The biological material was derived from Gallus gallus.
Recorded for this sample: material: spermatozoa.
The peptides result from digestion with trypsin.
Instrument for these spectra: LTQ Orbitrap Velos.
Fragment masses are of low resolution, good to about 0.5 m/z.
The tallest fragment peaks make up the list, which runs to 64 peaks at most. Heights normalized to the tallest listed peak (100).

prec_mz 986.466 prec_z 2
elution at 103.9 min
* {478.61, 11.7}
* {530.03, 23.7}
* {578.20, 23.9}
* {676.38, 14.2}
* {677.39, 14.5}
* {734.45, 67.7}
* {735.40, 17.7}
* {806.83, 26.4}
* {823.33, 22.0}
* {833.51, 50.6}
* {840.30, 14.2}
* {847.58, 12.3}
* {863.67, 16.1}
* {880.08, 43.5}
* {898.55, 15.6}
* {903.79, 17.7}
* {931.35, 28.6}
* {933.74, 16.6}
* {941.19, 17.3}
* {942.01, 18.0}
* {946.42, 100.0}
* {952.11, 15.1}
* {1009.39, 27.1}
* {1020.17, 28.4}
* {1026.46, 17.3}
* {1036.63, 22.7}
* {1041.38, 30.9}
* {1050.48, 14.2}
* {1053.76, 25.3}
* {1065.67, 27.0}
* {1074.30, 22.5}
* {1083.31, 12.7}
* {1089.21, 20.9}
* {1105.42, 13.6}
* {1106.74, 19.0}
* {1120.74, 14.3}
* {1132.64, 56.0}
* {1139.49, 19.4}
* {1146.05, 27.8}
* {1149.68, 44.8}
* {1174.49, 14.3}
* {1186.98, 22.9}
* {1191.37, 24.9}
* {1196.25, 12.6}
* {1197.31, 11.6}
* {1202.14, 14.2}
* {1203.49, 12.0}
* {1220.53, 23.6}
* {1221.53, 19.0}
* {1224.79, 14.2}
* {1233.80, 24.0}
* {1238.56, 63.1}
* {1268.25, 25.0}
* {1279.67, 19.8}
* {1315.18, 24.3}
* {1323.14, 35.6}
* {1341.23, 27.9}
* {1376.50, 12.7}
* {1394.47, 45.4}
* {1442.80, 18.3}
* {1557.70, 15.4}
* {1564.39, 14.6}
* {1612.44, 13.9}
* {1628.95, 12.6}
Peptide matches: {"DNNADYFWLVGVTSWGK": "99%"}
PTMs: none
Cleavages seen: 10 of 16
Measured neutral mass: 1970.917 Da
Residues the ladder does not order: D1-N3, T13-K17
Marked peaks: b_5 530.03, y_5 578.20, b_6-NH3 676.38, y_6 677.39, y_7 734.45, y_7 isotope 735.40, b_7-NH3 823.33, y_8 833.51, b_7 840.30, y_9 946.42, b_8-NH3 1009.39, b_8 1026.46, y_10 1132.64, b_9 1139.49, b_10-H2O 1220.53, b_10 1238.56, y_11 1279.67, b_12-H2O 1376.50, b_12 1394.47, y_12 1442.80, y_13 1557.70, y_14 1628.95